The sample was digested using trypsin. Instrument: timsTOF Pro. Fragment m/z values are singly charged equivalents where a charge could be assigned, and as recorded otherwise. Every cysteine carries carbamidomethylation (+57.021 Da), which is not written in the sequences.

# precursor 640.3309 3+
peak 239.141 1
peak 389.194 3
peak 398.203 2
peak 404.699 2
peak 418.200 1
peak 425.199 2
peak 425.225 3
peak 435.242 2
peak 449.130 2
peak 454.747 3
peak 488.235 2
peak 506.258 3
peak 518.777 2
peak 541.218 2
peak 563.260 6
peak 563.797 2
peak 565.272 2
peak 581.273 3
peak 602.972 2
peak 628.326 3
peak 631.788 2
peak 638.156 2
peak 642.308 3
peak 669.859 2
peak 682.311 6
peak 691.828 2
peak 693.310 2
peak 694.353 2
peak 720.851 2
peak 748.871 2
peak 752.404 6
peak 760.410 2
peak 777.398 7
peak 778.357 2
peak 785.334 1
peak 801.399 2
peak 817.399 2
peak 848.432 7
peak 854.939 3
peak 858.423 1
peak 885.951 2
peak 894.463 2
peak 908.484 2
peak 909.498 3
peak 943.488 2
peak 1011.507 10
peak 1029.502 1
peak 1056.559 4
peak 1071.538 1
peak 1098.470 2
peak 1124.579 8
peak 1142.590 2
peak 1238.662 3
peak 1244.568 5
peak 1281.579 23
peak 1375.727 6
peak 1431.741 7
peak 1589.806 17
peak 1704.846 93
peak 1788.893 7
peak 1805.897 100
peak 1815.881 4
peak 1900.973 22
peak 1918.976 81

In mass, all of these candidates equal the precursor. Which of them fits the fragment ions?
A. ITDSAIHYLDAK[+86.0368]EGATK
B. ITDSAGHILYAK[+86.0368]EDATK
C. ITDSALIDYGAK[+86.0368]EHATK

B

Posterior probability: 0.90
Matched peaks:
y16	1805.897
y15	1704.846
precursor	1918.976
y14	1589.806
y8	1011.507
y9	1124.579
y12	1431.741
y7	848.432
y16-NH3	1788.893
y6	777.398
y5	563.260
b7	682.311
b8-H2O^2	389.194
b9^2	454.747
y8^2	506.258
b12-H2O^2	669.859
b11	1142.590
b9	908.484
b8^2	398.203
b5	488.235
b10	1071.538